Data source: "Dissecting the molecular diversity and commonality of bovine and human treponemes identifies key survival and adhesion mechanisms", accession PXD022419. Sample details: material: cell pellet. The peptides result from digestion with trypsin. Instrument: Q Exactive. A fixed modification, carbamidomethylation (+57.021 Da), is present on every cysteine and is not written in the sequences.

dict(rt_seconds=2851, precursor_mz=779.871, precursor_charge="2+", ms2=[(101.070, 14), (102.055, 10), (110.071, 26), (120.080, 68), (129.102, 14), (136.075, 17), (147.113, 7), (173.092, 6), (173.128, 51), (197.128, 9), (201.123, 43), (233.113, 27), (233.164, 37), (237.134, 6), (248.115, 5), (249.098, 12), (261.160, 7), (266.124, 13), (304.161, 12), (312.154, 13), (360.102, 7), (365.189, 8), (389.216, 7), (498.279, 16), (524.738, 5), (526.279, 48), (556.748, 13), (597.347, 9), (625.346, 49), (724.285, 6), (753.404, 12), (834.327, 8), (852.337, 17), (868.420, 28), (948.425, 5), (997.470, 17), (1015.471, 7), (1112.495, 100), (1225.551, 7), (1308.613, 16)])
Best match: FIQHVQDEDLTVD
Chance of being right: 99%
Molecular formula: C68H103N17O25 | Theoretical neutral mass: 1557.7311 Da | Share of listed intensity explained: 81% | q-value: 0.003 | Protein: 4-hydroxybutyryl-CoA dehydratase/vinylacetyl-CoA-Delta-isomerase (HMPREF9195_01869, A0AA87NQI7) | Protein positions: 135-147 | Observed mass: 1557.727 Da | Termini: one end was not made by the enzyme
Assigned peaks:
* 233.113 = y2
* 261.160 = b2
* 389.216 = b3
* 526.279 = b4
* 625.346 = b5
* 753.404 = b6
* 868.420 = b7
* 997.470 = b8
* 1112.495 = b9
* 556.748 = b9++
* 1015.471 = y9-H2O
* 1308.613 = b11-H2O
* 233.164 = a2
* 498.279 = a4
* 597.347 = a5
* 173.128 = internal TV-CO
* 201.123 = internal TV
* 237.134 = internal HV
* 266.124 = internal QH
* 360.102 = internal DED
* 365.189 = internal QHV
* 101.070 = imm. Q
* 102.055 = imm. E
* 110.071 = imm. H
* 120.080 = imm. F